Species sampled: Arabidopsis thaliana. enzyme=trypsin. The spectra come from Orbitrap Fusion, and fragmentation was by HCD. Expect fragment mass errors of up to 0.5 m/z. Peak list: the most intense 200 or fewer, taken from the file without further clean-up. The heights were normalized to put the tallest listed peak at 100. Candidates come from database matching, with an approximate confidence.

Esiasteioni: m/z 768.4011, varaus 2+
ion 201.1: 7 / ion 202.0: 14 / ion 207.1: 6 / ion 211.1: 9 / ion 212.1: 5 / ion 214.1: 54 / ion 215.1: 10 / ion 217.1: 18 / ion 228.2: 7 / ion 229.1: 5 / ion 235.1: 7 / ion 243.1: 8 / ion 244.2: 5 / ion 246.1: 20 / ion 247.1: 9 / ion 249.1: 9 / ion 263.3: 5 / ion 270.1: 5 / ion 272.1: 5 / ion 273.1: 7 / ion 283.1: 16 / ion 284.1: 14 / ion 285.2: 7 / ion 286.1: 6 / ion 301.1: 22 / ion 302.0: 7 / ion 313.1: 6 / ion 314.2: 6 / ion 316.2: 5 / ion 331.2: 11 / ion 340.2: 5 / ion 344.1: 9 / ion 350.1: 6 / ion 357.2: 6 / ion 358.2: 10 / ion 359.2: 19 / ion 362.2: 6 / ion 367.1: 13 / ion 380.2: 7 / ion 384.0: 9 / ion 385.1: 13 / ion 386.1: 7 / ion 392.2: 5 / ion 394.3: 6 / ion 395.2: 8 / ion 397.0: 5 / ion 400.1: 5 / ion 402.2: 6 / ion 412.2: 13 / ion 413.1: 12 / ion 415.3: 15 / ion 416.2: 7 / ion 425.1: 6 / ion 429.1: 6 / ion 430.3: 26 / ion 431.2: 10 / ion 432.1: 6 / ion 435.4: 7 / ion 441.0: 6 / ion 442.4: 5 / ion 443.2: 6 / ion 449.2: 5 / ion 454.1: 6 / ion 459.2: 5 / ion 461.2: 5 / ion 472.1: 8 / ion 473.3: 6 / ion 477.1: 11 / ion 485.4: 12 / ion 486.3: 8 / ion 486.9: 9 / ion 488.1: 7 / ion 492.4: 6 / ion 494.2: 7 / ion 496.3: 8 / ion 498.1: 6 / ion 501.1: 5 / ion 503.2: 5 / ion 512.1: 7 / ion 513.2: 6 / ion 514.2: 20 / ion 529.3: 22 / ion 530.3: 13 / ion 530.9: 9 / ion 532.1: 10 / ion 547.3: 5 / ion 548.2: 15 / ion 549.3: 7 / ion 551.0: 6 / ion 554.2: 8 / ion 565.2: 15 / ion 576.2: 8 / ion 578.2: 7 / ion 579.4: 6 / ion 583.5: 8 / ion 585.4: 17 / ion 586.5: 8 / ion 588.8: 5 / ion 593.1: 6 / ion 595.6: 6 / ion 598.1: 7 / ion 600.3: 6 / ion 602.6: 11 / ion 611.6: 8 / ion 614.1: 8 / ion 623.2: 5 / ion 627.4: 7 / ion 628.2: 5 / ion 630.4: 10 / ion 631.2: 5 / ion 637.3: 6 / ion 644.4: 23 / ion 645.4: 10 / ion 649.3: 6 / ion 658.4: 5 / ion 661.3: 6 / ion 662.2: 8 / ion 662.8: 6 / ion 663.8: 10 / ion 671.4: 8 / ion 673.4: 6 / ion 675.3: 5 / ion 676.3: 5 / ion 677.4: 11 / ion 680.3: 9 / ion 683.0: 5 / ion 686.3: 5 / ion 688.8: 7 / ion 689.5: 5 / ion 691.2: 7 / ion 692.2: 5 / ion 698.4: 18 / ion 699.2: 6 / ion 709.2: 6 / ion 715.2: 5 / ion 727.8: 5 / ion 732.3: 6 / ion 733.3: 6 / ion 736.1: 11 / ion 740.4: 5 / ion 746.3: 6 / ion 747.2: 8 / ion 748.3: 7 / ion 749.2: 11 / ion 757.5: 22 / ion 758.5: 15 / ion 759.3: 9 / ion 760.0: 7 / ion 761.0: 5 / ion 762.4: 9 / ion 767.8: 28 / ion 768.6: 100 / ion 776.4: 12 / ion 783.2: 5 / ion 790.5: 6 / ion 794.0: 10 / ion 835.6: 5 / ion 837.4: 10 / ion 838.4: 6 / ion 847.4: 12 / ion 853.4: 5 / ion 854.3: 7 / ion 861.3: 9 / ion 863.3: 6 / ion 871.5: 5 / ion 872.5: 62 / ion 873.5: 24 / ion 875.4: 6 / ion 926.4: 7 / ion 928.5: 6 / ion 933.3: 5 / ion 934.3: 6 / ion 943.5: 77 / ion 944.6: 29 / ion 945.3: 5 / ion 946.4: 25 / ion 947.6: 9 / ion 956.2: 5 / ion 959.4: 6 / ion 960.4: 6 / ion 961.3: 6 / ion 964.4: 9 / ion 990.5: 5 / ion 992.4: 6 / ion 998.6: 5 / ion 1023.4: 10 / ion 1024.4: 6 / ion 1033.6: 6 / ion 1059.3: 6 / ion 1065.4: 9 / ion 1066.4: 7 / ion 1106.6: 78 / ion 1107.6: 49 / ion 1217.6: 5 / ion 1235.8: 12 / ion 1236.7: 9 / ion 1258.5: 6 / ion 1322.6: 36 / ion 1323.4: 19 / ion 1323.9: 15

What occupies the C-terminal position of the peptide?
Lysine, written K.

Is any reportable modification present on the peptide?
None to report.

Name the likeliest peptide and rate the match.
VNSEYADLDVAIVK
How sure: almost certain

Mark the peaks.
b2 (214.1) | y2 (246.1) | a3 (273.1) | b3-H2O (283.1) | b3 (301.1) | y3 (359.2) | a4 (402.2) | y4-H2O or b4-H2O (412.2) | y4 (430.3) | y4 M+1 (431.2) | y5 (529.3) | a5 (565.2) | b5-NH3 (576.2) | y6 (644.4) | y6 M+1 (645.4) | y7 (757.5) | y8 (872.5) | y8 M+1 (873.5) | b8-NH3 (875.4) | y9 (943.5) | y9 M+1 (944.6) | y10 (1106.6) | y10 M+1 (1107.6) | y11-H2O (1217.6) | y11 (1235.8) | y11 M+1 (1236.7) | y12 (1322.6)

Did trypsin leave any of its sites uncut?
There are none.